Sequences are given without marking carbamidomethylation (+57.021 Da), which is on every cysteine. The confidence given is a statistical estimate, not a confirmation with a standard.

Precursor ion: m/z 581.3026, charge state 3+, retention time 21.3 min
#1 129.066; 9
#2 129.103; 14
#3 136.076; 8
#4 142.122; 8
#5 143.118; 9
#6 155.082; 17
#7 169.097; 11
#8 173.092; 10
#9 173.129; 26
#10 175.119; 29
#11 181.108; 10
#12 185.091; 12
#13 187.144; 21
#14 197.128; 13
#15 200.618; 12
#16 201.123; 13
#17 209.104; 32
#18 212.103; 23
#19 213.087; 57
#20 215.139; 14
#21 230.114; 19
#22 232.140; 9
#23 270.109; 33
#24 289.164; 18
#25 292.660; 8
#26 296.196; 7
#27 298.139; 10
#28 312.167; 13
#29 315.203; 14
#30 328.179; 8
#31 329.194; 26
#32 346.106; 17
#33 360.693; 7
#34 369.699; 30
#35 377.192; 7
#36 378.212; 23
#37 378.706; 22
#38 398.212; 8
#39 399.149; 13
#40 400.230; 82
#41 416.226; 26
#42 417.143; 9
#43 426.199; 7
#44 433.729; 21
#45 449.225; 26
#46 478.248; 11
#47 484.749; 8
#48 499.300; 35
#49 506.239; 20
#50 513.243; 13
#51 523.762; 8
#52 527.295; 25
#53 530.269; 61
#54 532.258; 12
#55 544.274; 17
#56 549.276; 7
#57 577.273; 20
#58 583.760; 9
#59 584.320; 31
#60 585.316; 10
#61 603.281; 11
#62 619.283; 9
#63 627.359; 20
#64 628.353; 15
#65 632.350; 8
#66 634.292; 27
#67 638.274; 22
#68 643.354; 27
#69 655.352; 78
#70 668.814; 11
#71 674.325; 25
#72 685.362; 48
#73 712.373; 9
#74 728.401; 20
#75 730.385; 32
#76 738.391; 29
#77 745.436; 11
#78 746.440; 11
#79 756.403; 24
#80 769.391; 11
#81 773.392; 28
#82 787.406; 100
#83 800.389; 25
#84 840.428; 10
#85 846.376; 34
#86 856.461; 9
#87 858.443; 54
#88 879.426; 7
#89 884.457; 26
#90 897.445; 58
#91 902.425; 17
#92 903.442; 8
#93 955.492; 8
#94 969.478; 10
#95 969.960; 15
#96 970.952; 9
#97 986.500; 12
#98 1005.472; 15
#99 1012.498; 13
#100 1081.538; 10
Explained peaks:
mz,ion
175.119,y1 +R
232.140,y2 +G
329.194,y3 +P
416.226,y4 +S
530.269,y5 +N
643.354,y6 +L
730.385,y7 +S
787.406,y8 +G
858.443,y9 +A
986.500,y10 +Q
544.274,y11^2 +T
527.295,b5
584.320,b6 +G
292.660,b6^2
655.352,b7 +A
328.179,b7^2
756.403,b8 +T
378.706,b8^2
884.457,b9 +Q
955.492,b10 +A
478.248,b10^2
312.167,y3-NH3
398.212,y4-H2O
513.243,y5-NH3
712.373,y7-H2O
769.391,y8-H2O
840.428,y9-H2O
969.478,y10-NH3
484.749,y10-H2O^2
738.391,b8-H2O
369.699,b8-H2O^2
433.729,b9-H2O^2
1081.538,b12-H2O
627.359,a7
728.401,a8
856.461,a9
129.066,int GA
155.082,int PG
173.092,int AT
173.129,int SL-CO
185.091,int SP
201.123,int SL
212.103,int TQ-H2O
230.114,int TQ
Likeliest peptide: RALGEGATQAGSLNSPGR
Certainty: 0.99
Other candidates: none
Mods: none
Theoretical neutral mass: 1740.8867 Da
Intensity explained: 49%
Species: Frankia alni
Precursor neutral mass: 1740.886 Da
Order not shown by the fragments: R1-E5
Probably co-isolated: HAPAEAGPDPDGEVPAGR, charge 3, m/z 581.61; its peaks: b2 209.104, b4 377.192, y4 400.230, y5 499.300, b5 506.239, b6 577.273, b7 634.292, y7 685.362, y8 800.389, b9 846.376, y9 897.445

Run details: Sample from Frankia alni ACN14a. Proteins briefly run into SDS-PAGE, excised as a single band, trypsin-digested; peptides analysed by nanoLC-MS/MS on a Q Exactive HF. Sample conditions: strain: ACN14a. Enzymatic digestion was performed using trypsin.